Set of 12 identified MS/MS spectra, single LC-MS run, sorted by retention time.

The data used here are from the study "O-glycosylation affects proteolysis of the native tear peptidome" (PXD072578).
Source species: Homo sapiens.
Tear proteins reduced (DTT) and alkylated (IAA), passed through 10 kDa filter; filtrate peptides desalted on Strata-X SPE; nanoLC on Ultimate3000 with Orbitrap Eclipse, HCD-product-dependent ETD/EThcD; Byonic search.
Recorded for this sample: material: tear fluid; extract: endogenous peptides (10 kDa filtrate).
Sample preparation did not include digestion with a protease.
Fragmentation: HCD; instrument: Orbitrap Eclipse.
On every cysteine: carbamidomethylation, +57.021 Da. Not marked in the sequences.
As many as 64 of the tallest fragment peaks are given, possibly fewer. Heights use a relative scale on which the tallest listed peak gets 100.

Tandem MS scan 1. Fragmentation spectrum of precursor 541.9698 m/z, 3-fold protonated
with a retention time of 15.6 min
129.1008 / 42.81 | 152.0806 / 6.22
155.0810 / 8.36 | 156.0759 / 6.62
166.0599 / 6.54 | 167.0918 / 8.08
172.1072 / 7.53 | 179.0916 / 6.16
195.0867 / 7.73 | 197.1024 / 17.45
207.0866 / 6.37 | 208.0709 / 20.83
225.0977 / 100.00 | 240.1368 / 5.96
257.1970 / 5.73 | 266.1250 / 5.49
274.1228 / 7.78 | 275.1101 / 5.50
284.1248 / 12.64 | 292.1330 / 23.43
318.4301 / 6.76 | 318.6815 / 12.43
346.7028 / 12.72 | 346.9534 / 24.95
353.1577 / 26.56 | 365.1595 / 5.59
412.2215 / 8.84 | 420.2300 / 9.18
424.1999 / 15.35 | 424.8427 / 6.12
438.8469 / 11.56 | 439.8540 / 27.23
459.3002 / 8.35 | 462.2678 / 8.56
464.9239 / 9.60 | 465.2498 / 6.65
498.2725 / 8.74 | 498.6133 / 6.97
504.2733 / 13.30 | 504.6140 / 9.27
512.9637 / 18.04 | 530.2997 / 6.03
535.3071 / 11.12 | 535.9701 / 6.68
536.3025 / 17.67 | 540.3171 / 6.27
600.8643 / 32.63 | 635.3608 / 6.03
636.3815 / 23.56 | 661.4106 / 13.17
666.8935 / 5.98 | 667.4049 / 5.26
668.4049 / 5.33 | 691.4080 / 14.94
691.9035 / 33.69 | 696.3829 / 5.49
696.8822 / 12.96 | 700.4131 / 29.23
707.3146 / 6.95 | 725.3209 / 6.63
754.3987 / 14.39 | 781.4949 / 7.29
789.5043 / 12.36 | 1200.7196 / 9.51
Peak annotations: y2 (292.1330), y3 (420.2300), y5 (661.4106), y6 (789.5043), y7^2+ (459.3002), y10 (1200.7196), y10^2+ (600.8643), y11^2+ (636.3815), y12^2+ (700.4131), y13^3+ (512.9637), b2 (225.0977), b3 (353.1577), b4 (424.1999), b7 (707.3146), b12^2+ (666.8935), y2-H2O (274.1228), y12-H2O^2+ (691.4080), y12-NH3^2+ (691.9035), b2-H2O (207.0866), a2 (197.1024), prec-H2O^3+ (535.9701), prec-NH3^3+ (536.3025), internal-PG (155.0810), internal-KK (257.1970), internal-HQ (266.1250), internal-PGE (284.1248), internal-PGEK (412.2215), internal-PGEKK (540.3171)
Top candidate: SHQAPGEKKKLKCL
ID confidence: 99%
PTMs: only the fixed ones; Theoretical neutral mass: 1622.8926 Da; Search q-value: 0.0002

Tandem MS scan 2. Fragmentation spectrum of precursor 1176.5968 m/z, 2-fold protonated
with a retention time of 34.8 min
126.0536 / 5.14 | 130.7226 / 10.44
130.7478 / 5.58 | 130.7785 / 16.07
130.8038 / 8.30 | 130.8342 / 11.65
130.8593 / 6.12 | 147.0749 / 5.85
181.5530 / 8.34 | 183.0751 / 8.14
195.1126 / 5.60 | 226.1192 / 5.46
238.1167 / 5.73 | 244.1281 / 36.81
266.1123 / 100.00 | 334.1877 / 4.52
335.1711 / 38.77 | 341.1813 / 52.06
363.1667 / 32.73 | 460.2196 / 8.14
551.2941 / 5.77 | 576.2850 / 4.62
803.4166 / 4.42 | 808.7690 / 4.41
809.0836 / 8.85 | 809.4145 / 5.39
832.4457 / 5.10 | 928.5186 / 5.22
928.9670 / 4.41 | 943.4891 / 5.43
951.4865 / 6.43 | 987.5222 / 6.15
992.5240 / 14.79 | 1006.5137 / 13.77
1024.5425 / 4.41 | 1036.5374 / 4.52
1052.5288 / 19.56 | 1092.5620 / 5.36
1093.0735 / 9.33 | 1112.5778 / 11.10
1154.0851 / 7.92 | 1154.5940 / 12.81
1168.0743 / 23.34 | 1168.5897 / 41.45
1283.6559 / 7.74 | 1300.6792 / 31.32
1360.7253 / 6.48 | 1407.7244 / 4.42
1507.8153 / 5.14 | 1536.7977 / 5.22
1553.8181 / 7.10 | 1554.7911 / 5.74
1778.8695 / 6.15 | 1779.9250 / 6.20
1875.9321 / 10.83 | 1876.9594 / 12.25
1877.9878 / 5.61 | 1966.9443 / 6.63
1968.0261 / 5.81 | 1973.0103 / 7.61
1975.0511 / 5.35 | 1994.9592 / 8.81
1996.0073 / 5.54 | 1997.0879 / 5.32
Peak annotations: y1 (147.0749), y2 (244.1281), y3 (341.1813), y12 (1300.6792), y21^2+ (1092.5620), b3 (266.1123), b4 (363.1667), b5 (460.2196), b11 (1052.5288), b20^2+ (1006.5137), y2-H2O (226.1192), y12-NH3 (1283.6559), y18-NH3 (1875.9321), y19-NH3 (1973.0103), y22-NH3^2+ (1112.5778), b16-NH3 (1553.8181), b20-NH3 (1994.9592), a3 (238.1167), a4 (335.1711), prec-NH3^2+ (1168.0743), internal-PP (195.1126)
Top candidate: [Gln->pyro-Glu]-QGPPPPPQGGRPPRPAQGQQPPQ
ID confidence: 90%
PTMs: cyclisation to pyroglutamate on the N-terminus; Theoretical neutral mass: 2351.1883 Da; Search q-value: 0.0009

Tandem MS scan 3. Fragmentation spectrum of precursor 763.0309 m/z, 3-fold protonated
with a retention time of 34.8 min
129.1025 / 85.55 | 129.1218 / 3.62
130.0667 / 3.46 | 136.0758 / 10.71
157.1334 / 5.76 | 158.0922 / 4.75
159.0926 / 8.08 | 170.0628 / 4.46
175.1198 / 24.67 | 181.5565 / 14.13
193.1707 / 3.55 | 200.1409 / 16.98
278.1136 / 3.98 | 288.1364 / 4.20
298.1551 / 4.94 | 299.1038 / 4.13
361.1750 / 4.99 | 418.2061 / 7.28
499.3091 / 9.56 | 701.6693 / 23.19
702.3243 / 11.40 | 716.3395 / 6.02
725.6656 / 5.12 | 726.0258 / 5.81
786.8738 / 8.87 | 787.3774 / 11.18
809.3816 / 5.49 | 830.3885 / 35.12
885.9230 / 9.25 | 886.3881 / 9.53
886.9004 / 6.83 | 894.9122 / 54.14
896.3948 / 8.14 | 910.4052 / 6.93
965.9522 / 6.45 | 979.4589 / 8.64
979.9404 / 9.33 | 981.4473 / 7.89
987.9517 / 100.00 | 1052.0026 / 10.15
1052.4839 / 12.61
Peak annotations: y1 (175.1198), y4 (418.2061), y8 (910.4052), y9 (981.4473), y14^2+ (786.8738), y15^2+ (830.3885), y16^2+ (894.9122), y17^2+ (987.9517), y18^2+ (1052.0026), y18^3+ (701.6693), b4 (499.3091), y1-NH3 (158.0922), y16-NH3^2+ (886.3881), a2 (157.1334), internal-AK (200.1409), immonium Y (136.0758), immonium W (159.0926), y14^2+ isotope (787.3774)
Top candidate: LAKWESGYNTRATNYNAGDR
ID confidence: 90%
PTMs: none; Theoretical neutral mass: 2286.0778 Da; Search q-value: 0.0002

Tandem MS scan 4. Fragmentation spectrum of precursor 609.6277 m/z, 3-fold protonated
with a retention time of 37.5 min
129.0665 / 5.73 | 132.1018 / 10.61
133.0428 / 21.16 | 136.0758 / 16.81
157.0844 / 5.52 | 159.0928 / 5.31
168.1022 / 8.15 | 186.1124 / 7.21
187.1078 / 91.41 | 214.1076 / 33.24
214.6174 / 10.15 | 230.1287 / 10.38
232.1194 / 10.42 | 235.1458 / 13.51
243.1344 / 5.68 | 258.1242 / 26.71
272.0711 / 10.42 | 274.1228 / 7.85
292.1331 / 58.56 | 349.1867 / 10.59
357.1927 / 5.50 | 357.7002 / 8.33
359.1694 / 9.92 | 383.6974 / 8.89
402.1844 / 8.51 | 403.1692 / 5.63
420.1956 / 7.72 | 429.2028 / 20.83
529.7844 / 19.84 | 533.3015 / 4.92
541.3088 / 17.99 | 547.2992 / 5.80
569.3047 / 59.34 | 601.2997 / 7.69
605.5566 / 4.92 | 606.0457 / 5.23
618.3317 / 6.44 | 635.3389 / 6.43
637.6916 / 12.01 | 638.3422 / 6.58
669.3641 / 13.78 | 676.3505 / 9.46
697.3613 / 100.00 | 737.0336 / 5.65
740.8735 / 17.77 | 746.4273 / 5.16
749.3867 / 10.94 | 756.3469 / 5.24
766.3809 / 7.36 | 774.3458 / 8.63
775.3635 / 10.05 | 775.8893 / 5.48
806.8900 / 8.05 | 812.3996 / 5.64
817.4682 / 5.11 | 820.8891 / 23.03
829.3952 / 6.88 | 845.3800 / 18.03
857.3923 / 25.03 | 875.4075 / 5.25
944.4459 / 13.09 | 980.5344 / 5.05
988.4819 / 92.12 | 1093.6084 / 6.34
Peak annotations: y2 (187.1078), b4 (547.2992), b5 (618.3317), b6 (746.4273), b7 (817.4682), b8 (980.5344), b9 (1093.6084), b11^2+ (676.3505), b12^2+ (740.8735), b13^2+ (820.8891), b5-NH3 (601.2997), a2 (235.1458), immonium C(cam) (133.0428), immonium Y (136.0758)
Top candidate: YVQRAKAYLEEECPA
ID confidence: 99%
PTMs: only the fixed ones; Theoretical neutral mass: 1825.8669 Da; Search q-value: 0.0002

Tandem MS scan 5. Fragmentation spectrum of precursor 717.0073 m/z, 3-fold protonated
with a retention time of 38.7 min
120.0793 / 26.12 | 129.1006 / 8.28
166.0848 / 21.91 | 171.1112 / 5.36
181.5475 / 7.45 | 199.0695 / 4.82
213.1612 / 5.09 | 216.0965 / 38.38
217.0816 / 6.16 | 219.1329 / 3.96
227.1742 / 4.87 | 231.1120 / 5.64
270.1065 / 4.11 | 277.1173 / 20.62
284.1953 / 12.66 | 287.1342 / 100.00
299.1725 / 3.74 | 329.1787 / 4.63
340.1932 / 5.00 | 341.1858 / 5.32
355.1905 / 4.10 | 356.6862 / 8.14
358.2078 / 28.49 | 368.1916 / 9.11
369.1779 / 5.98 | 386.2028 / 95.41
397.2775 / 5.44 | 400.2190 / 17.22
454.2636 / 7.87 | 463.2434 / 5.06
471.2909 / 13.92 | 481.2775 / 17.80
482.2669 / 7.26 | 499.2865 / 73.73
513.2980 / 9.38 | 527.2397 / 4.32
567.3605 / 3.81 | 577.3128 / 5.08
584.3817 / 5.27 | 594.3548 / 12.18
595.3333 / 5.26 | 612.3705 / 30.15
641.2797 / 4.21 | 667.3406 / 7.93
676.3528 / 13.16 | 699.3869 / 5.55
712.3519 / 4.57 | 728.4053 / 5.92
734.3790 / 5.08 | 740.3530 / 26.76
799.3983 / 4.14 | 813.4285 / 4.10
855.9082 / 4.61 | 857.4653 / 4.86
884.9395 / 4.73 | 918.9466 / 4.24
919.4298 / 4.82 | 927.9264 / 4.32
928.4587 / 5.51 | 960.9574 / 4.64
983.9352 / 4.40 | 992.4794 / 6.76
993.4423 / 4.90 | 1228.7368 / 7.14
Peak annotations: y1 (166.0848), b5 (527.2397), b7 (641.2797), b8 (740.3530), b15^2+ (734.3790), b17^2+ (855.9082), b20^2+ (992.4794), y2-H2O (277.1173), b5-CH4SO (463.2434), b8-CH4SO (676.3528), b19-H2O^2+ (918.9466), b19-NH3^2+ (919.4298), a8 (712.3519), immonium F (120.0793)
Top candidate: GKGM[Oxidation]HGGVPGGKQFIENGSEF
ID confidence: 90%
PTMs: oxidation on M4; Theoretical neutral mass: 2148.0058 Da; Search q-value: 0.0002

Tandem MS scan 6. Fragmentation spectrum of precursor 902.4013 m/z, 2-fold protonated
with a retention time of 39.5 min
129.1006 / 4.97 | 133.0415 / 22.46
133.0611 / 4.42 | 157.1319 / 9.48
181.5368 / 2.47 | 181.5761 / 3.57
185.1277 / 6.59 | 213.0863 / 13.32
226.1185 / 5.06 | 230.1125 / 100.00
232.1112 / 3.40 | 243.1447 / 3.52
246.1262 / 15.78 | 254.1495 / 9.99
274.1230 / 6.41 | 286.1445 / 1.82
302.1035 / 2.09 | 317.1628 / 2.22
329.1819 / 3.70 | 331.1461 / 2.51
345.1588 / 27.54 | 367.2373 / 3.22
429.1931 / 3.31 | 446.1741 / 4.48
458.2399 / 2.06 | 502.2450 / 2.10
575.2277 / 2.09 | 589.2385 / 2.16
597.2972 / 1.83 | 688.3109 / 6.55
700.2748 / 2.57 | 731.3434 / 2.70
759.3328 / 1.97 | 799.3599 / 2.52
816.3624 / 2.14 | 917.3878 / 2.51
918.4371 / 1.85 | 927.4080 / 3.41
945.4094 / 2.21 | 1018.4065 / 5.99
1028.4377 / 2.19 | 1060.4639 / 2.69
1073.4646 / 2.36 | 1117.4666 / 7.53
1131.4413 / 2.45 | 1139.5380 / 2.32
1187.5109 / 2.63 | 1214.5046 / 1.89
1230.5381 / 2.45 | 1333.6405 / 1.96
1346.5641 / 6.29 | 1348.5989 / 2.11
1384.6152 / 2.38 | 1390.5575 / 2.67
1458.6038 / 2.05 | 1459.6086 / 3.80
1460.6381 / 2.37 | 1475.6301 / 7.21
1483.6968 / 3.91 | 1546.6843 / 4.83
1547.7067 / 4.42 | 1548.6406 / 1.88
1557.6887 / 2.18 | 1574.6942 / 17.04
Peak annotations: y1 (133.0611), y2 (230.1125), y3 (329.1819), y6 (731.3434), y12 (1346.5641), b2 (185.1277), b3 (345.1588), b4 (458.2399), b7 (759.3328), b10 (1073.4646), b11 (1187.5109), b13 (1475.6301), b14 (1574.6942), y2-NH3 (213.0863), y9-NH3 (1028.4377), b13-NH3 (1458.6038), b14-NH3 (1557.6887), a2 (157.1319), a3 (317.1628), internal-NK (243.1447), internal-LC-CO (246.1262), internal-LC (274.1230), internal-CIG (331.1461), internal-NKCV (502.2450), immonium C(cam) (133.0415)
Top candidate: ALCIGDEQGENKCVPN
ID confidence: 99%
PTMs: only the fixed ones; Theoretical neutral mass: 1802.7927 Da; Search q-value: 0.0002

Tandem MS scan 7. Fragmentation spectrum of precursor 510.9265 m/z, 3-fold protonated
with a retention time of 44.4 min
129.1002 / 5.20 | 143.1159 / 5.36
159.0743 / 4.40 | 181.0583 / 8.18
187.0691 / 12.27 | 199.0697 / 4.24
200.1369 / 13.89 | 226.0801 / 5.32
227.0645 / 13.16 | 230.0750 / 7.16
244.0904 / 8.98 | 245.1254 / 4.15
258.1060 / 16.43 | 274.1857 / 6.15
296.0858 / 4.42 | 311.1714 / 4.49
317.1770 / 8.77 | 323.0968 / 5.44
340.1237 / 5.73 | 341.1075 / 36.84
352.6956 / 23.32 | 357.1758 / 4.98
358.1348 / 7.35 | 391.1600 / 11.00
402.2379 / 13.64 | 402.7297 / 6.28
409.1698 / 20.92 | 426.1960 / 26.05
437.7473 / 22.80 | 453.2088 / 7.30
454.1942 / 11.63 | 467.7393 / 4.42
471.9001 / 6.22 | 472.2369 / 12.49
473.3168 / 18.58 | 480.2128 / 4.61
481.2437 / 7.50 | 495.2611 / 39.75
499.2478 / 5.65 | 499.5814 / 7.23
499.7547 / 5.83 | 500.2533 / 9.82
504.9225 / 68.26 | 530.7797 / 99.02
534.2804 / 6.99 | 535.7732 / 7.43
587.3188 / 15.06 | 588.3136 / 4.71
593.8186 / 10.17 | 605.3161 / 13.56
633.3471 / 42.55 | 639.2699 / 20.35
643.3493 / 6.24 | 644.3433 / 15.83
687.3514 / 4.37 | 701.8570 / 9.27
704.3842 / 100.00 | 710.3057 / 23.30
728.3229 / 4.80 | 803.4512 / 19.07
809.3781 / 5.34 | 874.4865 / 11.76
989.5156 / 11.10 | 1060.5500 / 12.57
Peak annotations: y2 (274.1857), y4 (473.3168), y5 (633.3471), y5^2+ (317.1770), y6 (704.3842), y6^2+ (352.6956), y7 (803.4512), y8 (874.4865), y8^2+ (437.7473), y9 (989.5156), y9^2+ (495.2611), y10 (1060.5500), y10^2+ (530.7797), y11^2+ (587.3188), y12^2+ (644.3433), y13^2+ (701.8570), b2 (244.0904), b3 (358.1348), b7 (728.3229), y6-NH3 (687.3514), b2-H2O (226.0801), b2-NH3 (227.0645), b3-H2O (340.1237), b3-NH3 (341.1075), b4-H2O (453.2088), b4-NH3 (454.1942), b6-H2O (639.2699), b7-H2O (710.3057), b8-H2O (809.3781), prec-H2O^3+ (504.9225), internal-AD-CO (159.0743), internal-AD (187.0691), internal-AK (200.1369), internal-DN (230.0750), internal-ADA (258.1060), internal-ADAV (357.1758)
Top candidate: QDNIADAVACAKRV
ID confidence: 99%
PTMs: only the fixed ones; Theoretical neutral mass: 1529.7620 Da; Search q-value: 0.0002

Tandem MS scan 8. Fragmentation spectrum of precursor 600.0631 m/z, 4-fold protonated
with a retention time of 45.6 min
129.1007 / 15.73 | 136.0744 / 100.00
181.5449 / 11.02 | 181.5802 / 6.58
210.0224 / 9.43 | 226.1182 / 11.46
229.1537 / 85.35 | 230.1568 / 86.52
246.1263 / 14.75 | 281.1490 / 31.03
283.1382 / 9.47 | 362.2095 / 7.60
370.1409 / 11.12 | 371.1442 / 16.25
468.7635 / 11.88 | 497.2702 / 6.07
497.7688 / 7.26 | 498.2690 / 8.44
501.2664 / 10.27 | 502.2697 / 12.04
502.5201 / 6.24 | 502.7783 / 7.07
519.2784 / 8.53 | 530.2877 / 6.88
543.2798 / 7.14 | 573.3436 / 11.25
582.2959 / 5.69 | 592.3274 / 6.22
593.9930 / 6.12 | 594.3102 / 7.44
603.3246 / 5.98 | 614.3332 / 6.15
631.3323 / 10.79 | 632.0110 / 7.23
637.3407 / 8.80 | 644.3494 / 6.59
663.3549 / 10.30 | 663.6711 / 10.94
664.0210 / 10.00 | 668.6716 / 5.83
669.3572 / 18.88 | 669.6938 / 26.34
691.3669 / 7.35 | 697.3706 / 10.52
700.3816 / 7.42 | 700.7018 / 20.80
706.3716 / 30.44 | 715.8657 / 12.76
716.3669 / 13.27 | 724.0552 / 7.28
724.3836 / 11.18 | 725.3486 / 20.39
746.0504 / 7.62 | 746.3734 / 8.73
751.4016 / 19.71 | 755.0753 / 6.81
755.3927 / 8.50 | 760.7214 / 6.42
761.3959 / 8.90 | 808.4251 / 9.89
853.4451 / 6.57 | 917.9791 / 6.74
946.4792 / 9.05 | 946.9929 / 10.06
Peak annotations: y2 (281.1490), b4 (501.2664), b5 (614.3332), b6 (751.4016), b7 (808.4251), b8^2+ (468.7635), b9^2+ (519.2784), b12^2+ (715.8657), b15^2+ (917.9791), b16^2+ (946.4792), b16^3+ (631.3323), b17^3+ (663.6711), b18^3+ (706.3716), b19^3+ (760.7214), a2 (246.1263), internal-GPQ (283.1382), immonium Y (136.0744), b12^2+ isotope (716.3669)
Top candidate: CLARLHGKTTYEKYLGPQYV
ID confidence: 99%
PTMs: only the fixed ones; Theoretical neutral mass: 2396.2311 Da; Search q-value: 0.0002

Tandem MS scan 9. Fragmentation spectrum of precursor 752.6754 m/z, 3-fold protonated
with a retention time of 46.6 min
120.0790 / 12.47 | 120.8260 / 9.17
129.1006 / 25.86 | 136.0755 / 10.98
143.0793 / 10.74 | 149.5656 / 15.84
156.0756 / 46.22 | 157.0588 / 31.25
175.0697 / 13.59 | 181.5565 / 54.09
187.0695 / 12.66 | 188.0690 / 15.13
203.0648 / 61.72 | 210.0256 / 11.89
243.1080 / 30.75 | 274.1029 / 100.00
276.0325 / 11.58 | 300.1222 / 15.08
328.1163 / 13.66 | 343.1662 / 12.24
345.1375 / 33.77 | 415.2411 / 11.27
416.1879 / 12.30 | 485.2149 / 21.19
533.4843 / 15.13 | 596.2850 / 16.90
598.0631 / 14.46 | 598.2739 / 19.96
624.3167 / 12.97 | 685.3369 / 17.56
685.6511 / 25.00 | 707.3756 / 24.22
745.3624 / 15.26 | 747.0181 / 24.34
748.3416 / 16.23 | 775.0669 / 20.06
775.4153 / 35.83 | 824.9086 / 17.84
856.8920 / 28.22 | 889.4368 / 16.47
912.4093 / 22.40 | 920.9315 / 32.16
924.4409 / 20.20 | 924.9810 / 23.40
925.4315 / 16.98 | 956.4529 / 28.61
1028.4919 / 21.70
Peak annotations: y1 (156.0756), y2 (243.1080), y4 (485.2149), y6 (745.3624), y15^2+ (920.9315), y16^2+ (956.4529), b2 (203.0648), b3 (274.1029), b4 (345.1375), y15-NH3^2+ (912.4093), y16-CH4SO^2+ (924.4409), a2 (175.0697), immonium F (120.0790)
Top candidate: SDAAAEAM[Oxidation]GKFKQCFLNQSH
ID confidence: 90%
PTMs: oxidation on M8; Theoretical neutral mass: 2255.0099 Da; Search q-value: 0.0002

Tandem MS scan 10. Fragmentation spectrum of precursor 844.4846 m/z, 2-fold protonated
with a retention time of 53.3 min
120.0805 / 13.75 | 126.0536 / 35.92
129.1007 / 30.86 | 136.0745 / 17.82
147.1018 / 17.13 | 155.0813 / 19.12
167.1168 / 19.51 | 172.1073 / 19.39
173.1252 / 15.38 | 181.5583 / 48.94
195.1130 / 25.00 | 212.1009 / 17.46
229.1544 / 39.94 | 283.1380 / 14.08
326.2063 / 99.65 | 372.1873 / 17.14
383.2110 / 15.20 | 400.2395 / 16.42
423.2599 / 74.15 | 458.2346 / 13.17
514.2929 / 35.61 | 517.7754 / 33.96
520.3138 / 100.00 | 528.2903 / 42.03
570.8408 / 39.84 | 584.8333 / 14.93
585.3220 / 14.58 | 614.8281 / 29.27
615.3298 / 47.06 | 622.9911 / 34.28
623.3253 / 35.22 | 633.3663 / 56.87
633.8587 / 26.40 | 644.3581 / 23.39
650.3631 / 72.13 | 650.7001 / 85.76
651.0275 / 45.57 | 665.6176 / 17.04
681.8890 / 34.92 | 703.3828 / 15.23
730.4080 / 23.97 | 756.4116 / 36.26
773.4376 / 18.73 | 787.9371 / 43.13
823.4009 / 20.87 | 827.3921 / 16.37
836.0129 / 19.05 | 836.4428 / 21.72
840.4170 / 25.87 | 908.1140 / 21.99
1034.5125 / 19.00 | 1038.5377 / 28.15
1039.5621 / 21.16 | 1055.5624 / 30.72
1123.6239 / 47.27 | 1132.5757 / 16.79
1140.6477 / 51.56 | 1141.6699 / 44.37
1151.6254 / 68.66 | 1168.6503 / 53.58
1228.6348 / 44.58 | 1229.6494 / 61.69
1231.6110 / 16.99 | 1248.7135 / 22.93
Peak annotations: y2 (229.1544), y3 (326.2063), y4 (423.2599), y5 (520.3138), b3 (400.2395), b6 (773.4376), b9 (1055.5624), b9^2+ (528.2903), b10 (1168.6503), b10^2+ (584.8333), b11^2+ (633.3663), b12^2+ (681.8890), b13^2+ (730.4080), b3-NH3 (383.2110), b6-NH3 (756.4116), b9-NH3 (1038.5377), b10-NH3 (1151.6254), internal-PGQ (283.1380), immonium Y (136.0745)
Top candidate: SRRPYLPGQLPPPPL
ID confidence: 99%
PTMs: none; Theoretical neutral mass: 1686.9570 Da; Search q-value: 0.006

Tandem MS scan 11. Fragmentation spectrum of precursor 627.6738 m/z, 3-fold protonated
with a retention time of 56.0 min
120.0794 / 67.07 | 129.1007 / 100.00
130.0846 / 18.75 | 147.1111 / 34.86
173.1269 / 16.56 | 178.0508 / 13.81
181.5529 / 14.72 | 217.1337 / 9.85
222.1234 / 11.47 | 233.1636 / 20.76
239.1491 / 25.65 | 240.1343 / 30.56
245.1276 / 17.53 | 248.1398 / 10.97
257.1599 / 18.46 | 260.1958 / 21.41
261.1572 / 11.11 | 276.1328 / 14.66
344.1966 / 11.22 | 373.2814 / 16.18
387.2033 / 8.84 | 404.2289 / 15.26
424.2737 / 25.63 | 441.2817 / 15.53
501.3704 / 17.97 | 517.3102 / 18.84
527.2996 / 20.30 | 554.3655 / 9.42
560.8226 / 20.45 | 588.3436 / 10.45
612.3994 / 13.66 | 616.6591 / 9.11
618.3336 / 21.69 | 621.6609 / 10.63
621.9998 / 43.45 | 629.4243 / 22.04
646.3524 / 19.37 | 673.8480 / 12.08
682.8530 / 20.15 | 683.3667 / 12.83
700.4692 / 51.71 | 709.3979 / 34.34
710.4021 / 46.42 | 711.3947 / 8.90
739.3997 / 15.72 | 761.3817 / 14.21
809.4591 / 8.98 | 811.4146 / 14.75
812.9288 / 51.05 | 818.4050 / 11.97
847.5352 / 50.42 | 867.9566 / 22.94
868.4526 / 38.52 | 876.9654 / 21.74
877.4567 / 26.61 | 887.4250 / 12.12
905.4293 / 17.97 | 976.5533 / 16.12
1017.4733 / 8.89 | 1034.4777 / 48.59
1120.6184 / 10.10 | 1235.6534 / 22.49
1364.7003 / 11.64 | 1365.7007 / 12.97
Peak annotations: y1 (147.1111), y2 (260.1958), y10 (1235.6534), y10^2+ (618.3336), y11 (1364.7003), y11^2+ (682.8530), y13^2+ (812.9288), y14^2+ (876.9654), b2^2+ (129.1007), b4 (517.3102), b5 (646.3524), b13^2+ (811.4146), b14^2+ (867.9566), y1-NH3 (130.0846), y11-H2O^2+ (673.8480), y14-NH3^2+ (868.4526), prec-H2O^3+ (621.6609), prec-NH3^3+ (621.9998), y11 isotope (1365.7007)
Top candidate: KKIM[Oxidation]EKQNIEYEALK
ID confidence: 85%
Runners-up: other (prob. 15%)
PTMs: oxidation on M4; Theoretical neutral mass: 1880.0077 Da; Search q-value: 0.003

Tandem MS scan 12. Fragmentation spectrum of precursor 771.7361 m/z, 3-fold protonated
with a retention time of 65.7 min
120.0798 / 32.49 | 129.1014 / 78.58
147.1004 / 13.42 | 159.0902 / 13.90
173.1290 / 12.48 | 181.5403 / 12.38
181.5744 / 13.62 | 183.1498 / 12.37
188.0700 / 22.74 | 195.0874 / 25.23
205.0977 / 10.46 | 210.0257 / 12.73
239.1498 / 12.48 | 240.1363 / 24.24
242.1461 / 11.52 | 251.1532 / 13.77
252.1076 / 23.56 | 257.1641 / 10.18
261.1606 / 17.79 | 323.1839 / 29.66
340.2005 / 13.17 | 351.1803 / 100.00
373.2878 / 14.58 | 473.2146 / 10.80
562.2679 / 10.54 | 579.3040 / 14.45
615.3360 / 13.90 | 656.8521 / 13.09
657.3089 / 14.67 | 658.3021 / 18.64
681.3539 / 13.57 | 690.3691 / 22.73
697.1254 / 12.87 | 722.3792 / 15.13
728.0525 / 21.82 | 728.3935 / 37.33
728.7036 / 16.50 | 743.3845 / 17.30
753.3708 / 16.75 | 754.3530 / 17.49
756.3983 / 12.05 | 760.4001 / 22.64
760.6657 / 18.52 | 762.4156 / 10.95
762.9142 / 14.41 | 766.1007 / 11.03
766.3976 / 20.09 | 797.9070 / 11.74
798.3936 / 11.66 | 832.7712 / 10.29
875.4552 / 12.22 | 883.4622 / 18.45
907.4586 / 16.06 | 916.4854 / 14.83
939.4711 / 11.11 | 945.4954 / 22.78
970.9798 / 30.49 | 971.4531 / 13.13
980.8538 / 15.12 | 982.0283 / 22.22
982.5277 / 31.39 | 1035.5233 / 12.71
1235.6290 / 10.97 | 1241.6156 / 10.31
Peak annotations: y3 (373.2878), y11 (1235.6290), y18^2+ (982.0283), b2 (195.0874), b3 (252.1076), b4 (351.1803), b7 (562.2679), b8 (690.3691), b19^2+ (970.9798), a4 (323.1839), internal-PGGK (340.2005), immonium F (120.0798), y18^2+ isotope (982.5277)
Top candidate: HGGVPGGKQFIENGSEFAQKLL
ID confidence: 90%
PTMs: none; Theoretical neutral mass: 2312.1913 Da; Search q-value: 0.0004